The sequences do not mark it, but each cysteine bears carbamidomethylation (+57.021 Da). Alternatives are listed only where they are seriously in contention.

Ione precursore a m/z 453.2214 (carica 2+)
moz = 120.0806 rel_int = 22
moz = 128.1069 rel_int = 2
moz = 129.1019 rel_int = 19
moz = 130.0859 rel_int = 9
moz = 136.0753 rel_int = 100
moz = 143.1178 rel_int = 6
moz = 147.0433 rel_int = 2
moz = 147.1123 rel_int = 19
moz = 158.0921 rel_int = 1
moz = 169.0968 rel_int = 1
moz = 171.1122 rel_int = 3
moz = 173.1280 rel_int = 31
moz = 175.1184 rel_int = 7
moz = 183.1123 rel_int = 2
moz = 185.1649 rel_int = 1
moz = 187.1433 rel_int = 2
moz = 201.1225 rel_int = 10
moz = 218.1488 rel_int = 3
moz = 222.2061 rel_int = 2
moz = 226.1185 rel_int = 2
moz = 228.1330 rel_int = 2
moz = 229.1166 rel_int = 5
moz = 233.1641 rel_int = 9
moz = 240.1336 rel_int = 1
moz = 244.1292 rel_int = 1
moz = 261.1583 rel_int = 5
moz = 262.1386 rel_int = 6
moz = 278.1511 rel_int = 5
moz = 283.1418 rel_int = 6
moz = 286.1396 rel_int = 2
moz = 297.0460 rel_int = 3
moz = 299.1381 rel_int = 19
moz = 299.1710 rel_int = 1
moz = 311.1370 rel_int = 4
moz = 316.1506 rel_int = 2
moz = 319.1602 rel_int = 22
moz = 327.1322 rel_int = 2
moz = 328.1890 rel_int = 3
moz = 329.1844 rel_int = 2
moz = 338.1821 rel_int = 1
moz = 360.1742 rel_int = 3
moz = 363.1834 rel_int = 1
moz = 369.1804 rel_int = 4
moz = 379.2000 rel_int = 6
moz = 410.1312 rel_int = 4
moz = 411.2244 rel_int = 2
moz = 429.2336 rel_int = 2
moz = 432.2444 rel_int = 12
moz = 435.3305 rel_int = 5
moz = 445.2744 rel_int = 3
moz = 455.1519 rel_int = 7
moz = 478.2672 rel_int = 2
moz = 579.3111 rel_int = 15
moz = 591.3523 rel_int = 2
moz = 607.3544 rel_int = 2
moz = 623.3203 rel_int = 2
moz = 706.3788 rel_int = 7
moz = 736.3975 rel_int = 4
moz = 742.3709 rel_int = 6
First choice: YYFLGDK
Match confidence: 99%
Monoisotopic mass: 904.4331 Da
Error: -5.3 ppm
Matched intensity: 66%
Bond coverage: 6 of 6
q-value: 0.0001
Protein: UDP-N-acetylglucosamine transferase subunit ALG13 (Alg13, Q9D8C3)
Location: 486-492
Precursor neutral mass: 904.428 Da
Order not fixed by the main ion series: none
Ions assigned:
ion	m/z
y1	147.11
y2	262.14
y3	319.16
y4	432.24
y5	579.31
y6	742.37
b2	327.13
y1-H2O	129.10
y1-NH3	130.09
y2-H2O	244.13
a2	299.14
internal LG-CO	143.12
internal LG	171.11
internal FL-CO	233.16
internal FL	261.16
internal YF-CO	283.14
internal LGD	286.14
internal YF	311.14
immonium F	120.08
immonium Y	136.08
Likely also present: SLDLVTMK [z=2] - b2 201.12, y2 278.15, b3 316.15, y3 379.20, b4 429.23, y4 478.27, y5 591.35, y6 706.38

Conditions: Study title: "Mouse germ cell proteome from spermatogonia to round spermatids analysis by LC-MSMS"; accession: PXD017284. Sample origin: Mus musculus. Enzymatic digestion was performed using trypsin. For these measurements the instrument was Q Exactive HF and fragmentation was done by HCD.